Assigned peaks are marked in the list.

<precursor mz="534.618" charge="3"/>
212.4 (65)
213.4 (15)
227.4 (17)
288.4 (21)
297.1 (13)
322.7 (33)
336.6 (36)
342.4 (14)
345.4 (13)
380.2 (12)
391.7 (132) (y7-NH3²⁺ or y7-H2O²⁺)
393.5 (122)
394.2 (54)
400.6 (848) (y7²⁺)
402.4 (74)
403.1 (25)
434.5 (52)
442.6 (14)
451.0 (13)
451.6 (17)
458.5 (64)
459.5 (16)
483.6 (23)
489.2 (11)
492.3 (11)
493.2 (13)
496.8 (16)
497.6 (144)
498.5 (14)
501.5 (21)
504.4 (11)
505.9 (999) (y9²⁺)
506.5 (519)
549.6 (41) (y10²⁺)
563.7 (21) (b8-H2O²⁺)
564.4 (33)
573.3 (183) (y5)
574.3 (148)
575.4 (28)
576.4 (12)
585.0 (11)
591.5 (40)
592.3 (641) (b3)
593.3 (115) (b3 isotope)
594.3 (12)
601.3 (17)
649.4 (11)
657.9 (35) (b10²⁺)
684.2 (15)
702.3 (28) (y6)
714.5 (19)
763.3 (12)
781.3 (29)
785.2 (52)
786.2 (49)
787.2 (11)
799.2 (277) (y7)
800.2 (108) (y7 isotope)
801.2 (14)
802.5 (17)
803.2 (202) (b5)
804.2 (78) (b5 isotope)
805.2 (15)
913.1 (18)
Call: [+304.2054]-EASPNPEDGIIR [almost certain, 99%]
Modifications: an iTRAQ 8-plex tag on the N-terminus
Formula: C61[13C]7H112N19[15N]O24
Backbone bonds with an ion: 6 of 11
Protein match: Plexin-B2 (Plxnb2, A6K7K6)
Residues: 650-661
Neutral mass: 1600.832 Da
Order taken from the database: E1-A2, P4-N5, D8-I10, I11-R12

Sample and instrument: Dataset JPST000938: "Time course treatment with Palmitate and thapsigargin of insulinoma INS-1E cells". The sample was sourced from Rattus rattus. Experimental condition: material: INS-1E insulinoma cells; strain: INS-1E. Enzymatic digestion was performed using trypsin. Instrument = LTQ Orbitrap Velos; fragmentation = CID. MS2 resolution: low (0.5 m/z tolerance).